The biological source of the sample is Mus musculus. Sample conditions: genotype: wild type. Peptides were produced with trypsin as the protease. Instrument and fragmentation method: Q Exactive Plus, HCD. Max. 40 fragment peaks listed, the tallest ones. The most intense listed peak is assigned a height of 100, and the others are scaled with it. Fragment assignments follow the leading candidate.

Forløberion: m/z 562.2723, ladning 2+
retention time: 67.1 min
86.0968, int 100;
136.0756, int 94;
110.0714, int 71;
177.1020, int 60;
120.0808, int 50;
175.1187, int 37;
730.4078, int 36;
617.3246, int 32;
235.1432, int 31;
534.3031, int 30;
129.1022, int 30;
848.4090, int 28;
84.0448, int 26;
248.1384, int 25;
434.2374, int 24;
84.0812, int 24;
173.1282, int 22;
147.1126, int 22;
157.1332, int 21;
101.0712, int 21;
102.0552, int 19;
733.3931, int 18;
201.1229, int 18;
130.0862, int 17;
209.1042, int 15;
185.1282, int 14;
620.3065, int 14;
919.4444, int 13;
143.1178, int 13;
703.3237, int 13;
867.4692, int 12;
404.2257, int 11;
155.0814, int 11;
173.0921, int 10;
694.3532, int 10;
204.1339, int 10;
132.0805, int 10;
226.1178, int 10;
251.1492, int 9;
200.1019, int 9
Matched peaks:
175.1187 y1 +R
404.2257 y4 +AAS
620.3065 y6 +TD
733.3931 y7 +L
848.4090 y8 +D
919.4444 y9 +A
177.1020 a1
248.1384 a2
86.0968 Imm-L/I
120.0808 Imm-F
Putative peptide: [Carbamidomethyl]-FADLTDAASR
Confidence: favoured
Could also be: nothing close
Observed mass: 1122.530 Da